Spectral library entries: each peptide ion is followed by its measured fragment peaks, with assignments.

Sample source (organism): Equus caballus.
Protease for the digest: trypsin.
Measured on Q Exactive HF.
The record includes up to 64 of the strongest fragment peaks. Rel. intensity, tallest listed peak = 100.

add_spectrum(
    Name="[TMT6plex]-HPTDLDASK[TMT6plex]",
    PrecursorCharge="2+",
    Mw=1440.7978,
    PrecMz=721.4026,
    mz_array=[230.1699, 671.8759, 367.2285, 1075.5819, 534.3442, 339.2336, 680.8810, 663.3640, 173.1494, 248.1803, 656.8705, 662.8707, 762.4548, 376.2751, 1287.6862, 110.0715, 255.1447, 649.3705, 680.3544, 606.3487, 463.3069, 158.0558, 908.4662, 175.1187, 272.1711, 654.3572, 547.3400, 176.1594, 344.2490, 921.4636, 618.3763, 257.1240, 877.4830, 648.3588, 978.5298, 314.1341, 1286.6876, 229.1663, 543.3240, 649.7188, 957.4823, 1212.6417, 186.1526, 175.1561, 479.7520, 1057.5748, 1284.6825, 386.2721, 542.2451, 1043.5861, 703.4175, 155.1257, 188.1595, 650.0533, 599.3455, 650.8652, 212.1392, 689.3665, 112.0871, 536.2698, 1213.6285, 593.3139, 688.8644, 235.1182],
    intensity_array=[100, 73, 61, 56, 33, 32, 29, 26, 20, 18, 16, 15, 15, 14, 14, 12, 12, 11, 11, 11, 11, 10, 7, 7, 7, 7, 6, 6, 6, 6, 5, 5, 5, 5, 5, 5, 5, 5, 4, 4, 4, 4, 4, 4, 4, 4, 4, 4, 3, 3, 3, 3, 3, 3, 3, 3, 3, 3, 3, 2, 2, 2, 2, 2],
    ion=["cleaved tag", "", "b1", "y8", "y3", "a1", "", "", "", "", "", "", "y5", "y1", "", "imm. H", "", "y4", "b4", "", "y2", "", "b6", "", "", "", "", "", "", "", "", "", "y6", "", "y7", "PTD internal", "", "", "", "", "", "", "", "", "", "y8-H2O", "", "", "PTDLD internal", "", "", "", "", "", "", "", "", "", "", "", "", "", "", ""]
)
Confidence: very strong

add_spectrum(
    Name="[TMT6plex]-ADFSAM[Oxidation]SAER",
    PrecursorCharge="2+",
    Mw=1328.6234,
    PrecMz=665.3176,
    mz_array=[633.3195, 230.1701, 175.1189, 1108.5062, 416.2338, 809.3882, 1176.5983, 850.4050, 738.3508, 721.3710, 601.3867, 1110.5140, 175.1077, 650.3335, 1107.5084, 587.8171, 269.1240, 273.2120, 611.3057, 376.2756, 213.8305, 470.1992, 158.0923, 301.2072, 375.1990, 965.4299, 110.0716, 1175.6005, 804.4091, 407.7162, 657.8058, 891.4415, 632.8182, 388.2393, 622.3398, 462.2306, 1036.4690, 429.7004, 693.3764, 922.4698, 797.3984, 112.0759, 477.3232, 248.1806, 227.1027, 286.1507, 315.1859, 535.3083, 624.3143, 1174.6010, 837.4295, 116.0708, 688.4191, 173.1497, 560.3604, 112.0873, 563.3019, 287.1349, 186.1530, 522.7335, 432.2294, 188.1596, 654.3040, 154.0611],
    intensity_array=[100, 31, 26, 17, 16, 16, 15, 13, 11, 11, 10, 9, 8, 8, 8, 7, 7, 7, 7, 7, 6, 6, 6, 6, 6, 6, 6, 5, 5, 5, 5, 5, 5, 5, 5, 4, 4, 4, 4, 4, 4, 4, 4, 4, 4, 4, 4, 4, 3, 3, 3, 3, 3, 3, 3, 3, 3, 3, 3, 3, 3, 3, 3, 3],
    ion=["precursor-CH4SO++", "cleaved tag", "y1", "", "b2", "", "", "y8-CH4SO", "", "b5", "", "", "", "b4", "", "", "", "a1", "", "", "", "", "y1-NH3", "b1", "y3", "y9-CH4SO", "", "", "b6-CH4SO", "", "", "b7-CH4SO", "", "a2", "a4", "y4", "", "", "a5", "", "", "", "", "", "", "y2-H2O", "", "a3", "", "", "", "", "", "", "", "imm. R-NH3", "b3", "y2-NH3", "", "", "", "", "", ""]
)
Confidence: very strong

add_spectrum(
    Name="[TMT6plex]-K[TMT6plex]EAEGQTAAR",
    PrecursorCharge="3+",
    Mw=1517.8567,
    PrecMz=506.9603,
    mz_array=[681.3722, 175.1188, 680.8721, 551.3187, 230.1701, 601.8422, 272.1713, 158.0923, 537.3214, 592.8367, 637.3616, 458.7787, 358.7385, 1204.6105, 603.3204, 742.3928, 444.7809, 932.4426, 1202.6130, 487.2891, 803.4019, 344.7411, 229.1294, 495.8026, 732.3634, 116.0707, 394.2569, 500.9576, 1208.6326, 489.3070, 587.8450, 214.4846, 645.3552, 258.1558, 856.4305, 255.1447, 115.0870, 280.2196, 673.8643, 112.0872, 418.2407, 246.1555, 613.3510, 693.3398, 714.3967, 579.8295, 672.3598, 623.3635, 294.2175, 855.4313, 492.2836, 672.8697, 114.0664, 1210.6243, 475.7484, 380.2599, 302.9837, 248.1803, 173.0918, 550.8170, 601.3433, 388.2392, 628.3553, 317.1926],
    intensity_array=[100, 62, 57, 37, 37, 31, 27, 24, 19, 19, 18, 18, 18, 18, 17, 16, 13, 12, 12, 12, 12, 12, 11, 11, 11, 11, 10, 10, 10, 9, 9, 9, 9, 8, 8, 8, 8, 8, 8, 7, 7, 7, 7, 7, 7, 7, 7, 6, 6, 6, 6, 6, 6, 6, 6, 5, 5, 5, 5, 5, 5, 5, 5, 4],
    ion=["", "y1", "", "b6++", "cleaved tag", "b7++", "", "y1-NH3", "", "b7-H2O++", "b8++", "b4++", "b2++", "", "y6", "", "", "y9", "", "b5++", "y8", "", "y2-NH3", "", "y7", "", "b3++", "precursor-H2O+++", "", "", "", "", "", "", "", "", "", "", "", "imm. R-NH3", "y4", "y2", "", "", "", "", "", "", "b1++", "", "", "", "", "", "", "", "", "", "TA internal", "", "", "", "b8-H2O++", "y3"]
)
Confidence: very strong

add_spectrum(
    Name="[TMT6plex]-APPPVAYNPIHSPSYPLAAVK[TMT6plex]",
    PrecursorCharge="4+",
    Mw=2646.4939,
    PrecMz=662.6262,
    mz_array=[136.0756, 376.2753, 617.4179, 546.3809, 475.3438, 230.1700, 301.2069, 539.3751, 183.1491, 737.4061, 329.2382, 820.4424, 762.4706, 110.0715, 829.4482, 211.1440, 248.1599, 296.6862, 693.8898, 1039.5764, 248.1805, 998.5452, 723.4594, 910.9802, 1249.7156, 584.3700, 730.5021, 381.7389, 705.4489, 997.5427, 282.1808, 718.3763, 398.2596, 517.3091, 691.4346, 533.8465, 588.3455, 896.9816, 901.9739, 167.0814, 827.5544, 225.0981, 716.4044, 301.2431, 273.2119, 575.3645, 477.3040, 463.2714, 924.5776, 619.8890, 346.2200, 185.0920, 1062.5436, 799.4407, 278.1133, 900.4901, 723.4088, 923.5757, 120.0810, 739.3763, 888.4794, 143.1178, 119.0494, 531.7747],
    intensity_array=[100, 95, 86, 76, 66, 48, 45, 41, 40, 37, 35, 30, 29, 29, 27, 27, 26, 23, 22, 22, 20, 19, 18, 18, 18, 17, 17, 16, 16, 16, 15, 15, 14, 14, 13, 13, 13, 13, 13, 12, 11, 10, 10, 10, 10, 10, 10, 10, 9, 9, 9, 9, 8, 8, 8, 8, 7, 7, 7, 7, 7, 7, 7, 7],
    ion=["imm. Y", "y1", "y4", "y3", "y2", "cleaved tag", "b1", "", "PI-CO internal", "b12++", "", "b14-H2O++", "b6", "imm. H", "b14++", "PI internal", "", "", "b11++", "b8", "", "", "", "b15++", "b10", "", "y5", "", "", "", "PLA internal", "", "b2", "", "b5", "", "", "", "b15-H2O++", "SP-H2O internal", "y6", "HS internal", "", "", "a1", "", "b3-H2O", "", "", "", "", "SP internal", "", "", "YN internal", "", "", "", "", "", "", "", "", ""]
)
Confidence: very strong